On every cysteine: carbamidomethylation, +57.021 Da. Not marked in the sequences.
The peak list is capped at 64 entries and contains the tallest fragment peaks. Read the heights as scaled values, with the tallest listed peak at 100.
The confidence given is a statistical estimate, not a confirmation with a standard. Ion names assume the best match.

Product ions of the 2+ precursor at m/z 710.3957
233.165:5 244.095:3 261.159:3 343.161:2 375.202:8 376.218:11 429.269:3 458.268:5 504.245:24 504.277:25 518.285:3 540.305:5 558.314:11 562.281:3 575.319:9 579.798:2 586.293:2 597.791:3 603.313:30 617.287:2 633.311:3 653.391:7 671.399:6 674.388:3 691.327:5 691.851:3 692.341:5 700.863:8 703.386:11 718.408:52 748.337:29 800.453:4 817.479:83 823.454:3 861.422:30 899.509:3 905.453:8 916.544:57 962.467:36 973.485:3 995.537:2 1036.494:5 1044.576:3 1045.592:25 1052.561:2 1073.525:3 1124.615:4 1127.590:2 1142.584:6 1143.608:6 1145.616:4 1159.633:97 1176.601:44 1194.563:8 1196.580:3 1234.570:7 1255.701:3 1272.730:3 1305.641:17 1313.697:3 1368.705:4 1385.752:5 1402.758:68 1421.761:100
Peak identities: y3+ +TQK 376.218; y4+ +Q 504.277; y5+ +K[hydroxyisobutyryl] 718.408; y6+ +V 817.479; y7+ +V 916.544; y8+ +E 1045.592; y9+ +N 1159.633; b2+ +FI 261.159; b3+ +N 375.202; b4+ +E 504.245; b5+ +V 603.313; b8+ +VK[hydroxyisobutyryl]Q 1044.576; b9+ +T 1145.616; y6-NH3+ 800.453; a2+ 233.165; a5+ 575.319; int. NEV 343.161
Matches:
1) FINEVVK[hydroxyisobutyryl]QTQK - probable, 90%
Modified residues: hydroxyisobutyrylation on K7
Calculated monoisotopic mass: 1418.7769 Da
Mass error: -0.1 ppm
Share of listed intensity explained: 47%
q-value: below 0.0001
Protein's organism: Mus musculus
Measured neutral mass: 1418.777 Da

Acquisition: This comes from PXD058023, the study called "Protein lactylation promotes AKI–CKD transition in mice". Biological source: Mus musculus. Recorded for this sample: material: kidney. Protease: trypsin. Data were collected on timsTOF Pro. Fragment m/z values are singly charged equivalents where a charge could be assigned, and as recorded otherwise.